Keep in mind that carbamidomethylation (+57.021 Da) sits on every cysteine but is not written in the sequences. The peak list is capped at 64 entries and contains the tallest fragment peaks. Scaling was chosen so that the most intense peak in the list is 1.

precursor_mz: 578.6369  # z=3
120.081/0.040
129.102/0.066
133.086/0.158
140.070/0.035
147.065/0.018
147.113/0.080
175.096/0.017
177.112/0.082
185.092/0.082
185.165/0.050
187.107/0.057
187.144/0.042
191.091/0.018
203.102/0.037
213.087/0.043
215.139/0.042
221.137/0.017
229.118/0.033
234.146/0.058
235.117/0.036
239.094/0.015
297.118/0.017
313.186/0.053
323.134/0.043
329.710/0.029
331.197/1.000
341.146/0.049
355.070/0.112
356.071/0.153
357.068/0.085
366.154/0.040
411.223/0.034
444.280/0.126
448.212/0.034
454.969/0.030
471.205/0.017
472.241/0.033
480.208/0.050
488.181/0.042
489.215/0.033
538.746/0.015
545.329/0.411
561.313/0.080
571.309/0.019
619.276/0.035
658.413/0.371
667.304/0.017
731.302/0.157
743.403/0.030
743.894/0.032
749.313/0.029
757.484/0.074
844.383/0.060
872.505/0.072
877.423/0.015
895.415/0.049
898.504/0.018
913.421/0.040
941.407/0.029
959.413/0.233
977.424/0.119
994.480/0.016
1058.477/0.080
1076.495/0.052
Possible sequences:
#1 ETQM[Oxidation]KDLDVITIPSK: 0.99
Modified residues: oxidation on M4
Mass error: -1.6 ppm
Protein: Kinesin-like protein KIF2A (KIF2A, O00139)
Residues whose order the peaks leave open: E1-D6
Marked peaks:
129.102: y1-H2O
147.113: y1
185.092: PS internal
187.144: IT-CO internal
203.102: a2
213.087: b2-H2O
215.139: IT internal
229.118: DL internal
234.146: y2
313.186: y3-H2O
329.710: y6++
331.197: y3
341.146: b3-H2O
366.154: b6-H2O++
444.280: y4
472.241: KDLD internal
480.208: b8-H2O++
488.181: b4-H2O
489.215: b8++
538.746: b9++
545.329: y5
658.413: y6
731.302: b6-H2O
743.403: y13-H2O++
743.894: y13-NH3++
749.313: b6
757.484: y7
844.383: b7-H2O
872.505: y8
913.421: b8-CH4SO
959.413: b8-H2O
977.424: b8
1058.477: b9-H2O
1076.495: b9

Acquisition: The biological source of the sample is Homo sapiens. Enzyme: trypsin. MS2 fragmentation method: HCD.